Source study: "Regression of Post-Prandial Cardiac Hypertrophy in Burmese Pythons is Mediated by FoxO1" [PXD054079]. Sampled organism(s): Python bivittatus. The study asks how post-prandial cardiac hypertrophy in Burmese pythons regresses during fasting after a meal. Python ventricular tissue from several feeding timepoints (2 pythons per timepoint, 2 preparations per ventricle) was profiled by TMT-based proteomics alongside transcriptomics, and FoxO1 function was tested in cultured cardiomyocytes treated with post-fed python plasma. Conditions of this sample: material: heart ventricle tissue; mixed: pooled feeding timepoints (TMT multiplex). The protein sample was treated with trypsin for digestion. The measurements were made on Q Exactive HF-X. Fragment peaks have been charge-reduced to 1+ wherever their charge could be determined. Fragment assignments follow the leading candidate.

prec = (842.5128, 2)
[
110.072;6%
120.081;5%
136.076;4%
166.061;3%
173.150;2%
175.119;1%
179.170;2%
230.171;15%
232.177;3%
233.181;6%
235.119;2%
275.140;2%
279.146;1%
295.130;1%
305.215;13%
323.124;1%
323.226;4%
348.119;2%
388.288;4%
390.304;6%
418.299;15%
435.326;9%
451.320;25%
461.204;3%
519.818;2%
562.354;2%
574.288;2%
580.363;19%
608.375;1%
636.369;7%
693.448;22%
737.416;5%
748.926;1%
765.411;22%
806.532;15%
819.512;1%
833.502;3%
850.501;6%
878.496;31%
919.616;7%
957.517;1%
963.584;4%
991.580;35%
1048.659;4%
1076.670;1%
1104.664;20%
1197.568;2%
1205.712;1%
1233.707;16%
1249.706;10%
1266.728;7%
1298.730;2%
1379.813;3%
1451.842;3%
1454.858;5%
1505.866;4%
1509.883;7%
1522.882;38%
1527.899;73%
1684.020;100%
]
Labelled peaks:
m/z 451.32: y1
m/z 580.36: y2
m/z 693.45: y3
m/z 806.53: y4
m/z 919.62: y5
m/z 1048.66: y6
m/z 1266.73: y7
m/z 418.30: b1
m/z 636.37: b2
m/z 765.41: b3
m/z 878.50: b4
m/z 991.58: b5
m/z 1104.66: b6
m/z 1233.71: b7
m/z 562.35: y2-H2O
m/z 1249.71: y7-NH3
m/z 390.30: a1
m/z 608.38: a2
m/z 737.42: a3
m/z 850.50: a4
m/z 963.58: a5
m/z 1076.67: a6
m/z 1205.71: a7
m/z 833.50: precursor-H2O^2
m/z 1684.02: precursor
m/z 348.12: internal-W[Dioxidation]E
m/z 461.20: internal-W[Dioxidation]EL
m/z 574.29: internal-W[Dioxidation]ELL
m/z 305.22: tag ion
Best match: [TMTpro]-LW[Dioxidation]ELLLEK[TMTpro]
Confidence: highly likely
PTMs: a TMTpro tag on the N-terminus, dioxidation on W2 and a TMTpro tag on K8 | Monoisotopic mass: 1683.0104 Da | Mass error: +0.4 ppm | Bond coverage: 7 of 7 | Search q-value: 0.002 | Protein match: Spectrin alpha chain, non-erythrocytic 1 (SPTAN1, A0A9F2WB58) | Protein positions: 142-149